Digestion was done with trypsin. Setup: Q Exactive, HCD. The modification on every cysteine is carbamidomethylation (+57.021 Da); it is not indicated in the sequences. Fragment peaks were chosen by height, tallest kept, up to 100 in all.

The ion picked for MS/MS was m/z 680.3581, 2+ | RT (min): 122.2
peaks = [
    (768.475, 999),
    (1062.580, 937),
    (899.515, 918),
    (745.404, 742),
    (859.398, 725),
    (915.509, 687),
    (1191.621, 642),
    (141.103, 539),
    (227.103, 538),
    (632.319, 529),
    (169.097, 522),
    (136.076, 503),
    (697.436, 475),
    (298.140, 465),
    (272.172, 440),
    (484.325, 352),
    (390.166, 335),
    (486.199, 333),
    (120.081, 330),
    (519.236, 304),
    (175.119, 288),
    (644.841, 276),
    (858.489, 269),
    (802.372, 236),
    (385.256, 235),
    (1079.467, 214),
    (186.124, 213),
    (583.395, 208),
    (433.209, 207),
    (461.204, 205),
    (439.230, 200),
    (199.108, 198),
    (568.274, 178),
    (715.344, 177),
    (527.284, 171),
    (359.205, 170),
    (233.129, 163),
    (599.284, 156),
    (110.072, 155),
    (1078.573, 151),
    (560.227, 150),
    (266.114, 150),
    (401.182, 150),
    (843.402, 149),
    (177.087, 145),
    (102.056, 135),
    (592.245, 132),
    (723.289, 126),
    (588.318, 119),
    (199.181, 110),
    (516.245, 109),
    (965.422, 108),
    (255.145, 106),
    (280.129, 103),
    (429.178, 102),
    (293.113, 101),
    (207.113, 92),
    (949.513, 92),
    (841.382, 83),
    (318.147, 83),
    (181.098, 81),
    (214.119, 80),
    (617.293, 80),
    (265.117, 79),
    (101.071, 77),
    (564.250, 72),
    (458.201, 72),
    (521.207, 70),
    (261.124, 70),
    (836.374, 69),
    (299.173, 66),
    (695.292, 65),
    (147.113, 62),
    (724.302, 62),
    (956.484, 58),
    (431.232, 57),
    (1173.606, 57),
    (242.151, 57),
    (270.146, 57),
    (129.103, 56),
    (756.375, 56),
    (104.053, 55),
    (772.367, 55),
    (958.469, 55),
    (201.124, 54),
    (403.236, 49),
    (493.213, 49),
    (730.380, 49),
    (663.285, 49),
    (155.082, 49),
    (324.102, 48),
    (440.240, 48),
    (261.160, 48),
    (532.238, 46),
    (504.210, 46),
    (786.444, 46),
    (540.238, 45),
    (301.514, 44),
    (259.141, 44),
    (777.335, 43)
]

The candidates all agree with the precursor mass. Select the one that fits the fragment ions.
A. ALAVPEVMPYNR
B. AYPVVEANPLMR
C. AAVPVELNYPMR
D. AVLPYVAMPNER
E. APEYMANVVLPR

Choose E, APEYMANVVLPR.

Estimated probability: 99%
Peaks accounted for: 175.12 y1+ +R | 272.17 y2+ +P | 385.26 y3+ +L | 484.33 y4+ +V | 583.40 y5+ +V | 697.44 y6+ +N | 768.48 y7+ +A | 899.52 y8+ +M | 1062.58 y9+ +Y | 1191.62 y10+ +E | 644.84 y11++ +P | 169.10 b2+ +AP | 298.14 b3+ +E | 461.20 b4+ +Y | 592.25 b5+ +M | 663.29 b6+ +A | 255.15 y2-NH3+ | 1173.61 y10-H2O+ | 280.13 b3-H2O+ | 141.10 a2+ | 270.15 a3+ | 433.21 a4+ | 564.25 a5+ | 186.12 internal NV-CO | 199.11 internal PE-CO | 214.12 internal NV | 227.10 internal PE | 265.12 internal EY-CO | 293.11 internal EY | 390.17 internal PEY | 521.21 internal PEYM | 102.06 imm(E) | 104.05 imm(M) | 136.08 imm(Y)
Looks chimeric with: YCVHYLENVGSFEYTR/3 at m/z 679.64, with 324.10 b2+ | 439.23 y3+ | 560.23 b4+ | 568.27 y4+ | 715.34 y5+ | 723.29 b5+ | 802.37 y6+ | 836.37 b6+ | 859.40 y7+ | 958.47 y8+ | 965.42 b7+ | 1079.47 b8+